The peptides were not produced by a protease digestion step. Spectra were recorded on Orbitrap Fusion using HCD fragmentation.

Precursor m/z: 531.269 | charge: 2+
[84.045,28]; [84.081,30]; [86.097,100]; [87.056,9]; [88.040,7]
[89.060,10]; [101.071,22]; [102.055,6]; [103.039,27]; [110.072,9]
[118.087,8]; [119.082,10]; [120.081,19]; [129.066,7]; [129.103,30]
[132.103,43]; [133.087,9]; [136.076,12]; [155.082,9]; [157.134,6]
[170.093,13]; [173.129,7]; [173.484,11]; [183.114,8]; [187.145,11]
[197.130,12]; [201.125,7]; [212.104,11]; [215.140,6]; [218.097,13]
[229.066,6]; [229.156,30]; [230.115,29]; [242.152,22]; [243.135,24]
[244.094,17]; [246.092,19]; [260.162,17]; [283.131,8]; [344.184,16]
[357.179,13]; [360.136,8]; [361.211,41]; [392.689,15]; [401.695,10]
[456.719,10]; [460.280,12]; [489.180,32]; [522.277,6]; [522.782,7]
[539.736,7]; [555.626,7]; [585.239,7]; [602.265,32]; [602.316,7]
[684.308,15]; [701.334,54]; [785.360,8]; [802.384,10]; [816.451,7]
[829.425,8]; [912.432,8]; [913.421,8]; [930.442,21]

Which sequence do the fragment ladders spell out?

Since the precursor at m/z 531.269 has charge 2+, its neutral mass is 1060.523 Da.

y series from the C-terminal end, starting value H2O + H+ (19.018):
y1 132.103: +113.085 = L/I
y2 260.162: +128.059 = Q
y3 361.211: +101.049 = T
y4 460.280: +99.069 = V
y ion 816.451: +356.171 = a gap of unknown composition
From the last y ion up to MH+: 245.08 = tentatively M + N, order unknown

Starting from a proton (1.007), the b series reads from the N-terminus:
b2 246.092: +245.085 = tentatively M + N, order unknown
b3 360.136: +114.044 = N
b4 489.180: +129.044 = E
b5 602.265: +113.085 = L/I
b6 701.334: +99.069 = V
b7 802.384: +101.050 = T
b8 930.442: +128.058 = Q
(MH+ - H2O) less the final b ion: 113.08 = L/I

Reading, N- to C-terminus: [gap 245.085]NELVTQL (unresolved stretches are given as masses). Any L could be I.

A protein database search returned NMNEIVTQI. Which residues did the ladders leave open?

245.085: NM, 245.083 by calculation
Total: 1060.522 Da calculated, 1060.523 Da from the precursor.

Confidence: 0.99
Annotation: 86.097: imm L/I, 701.334: b6, 132.103: y1, 361.211: y3, 602.265: b5, 489.180: b4, 230.115: internal TQ, 84.045: imm E-H2O, 243.135: y2-NH3, 242.152: y2-H2O, 101.071: imm Q, 930.442: b8, 246.092: b2, 244.094: internal NE, 260.162: y2, 344.184: y3-NH3, 684.308: b6-NH3, 357.179: internal NEI, 218.097: a2, 460.280: y4, 212.104: internal TQ-H2O, 802.384: b7, 87.056: a1, 912.432: b8-H2O, 360.136: b3, 183.114: internal VT-H2O, 785.360: b7-NH3, 913.421: b8-NH3, 201.125: internal VT, 585.239: b5-NH3, 816.451: y7, 173.129: internal VT-CO, 229.066: b2-NH3, 102.055: imm E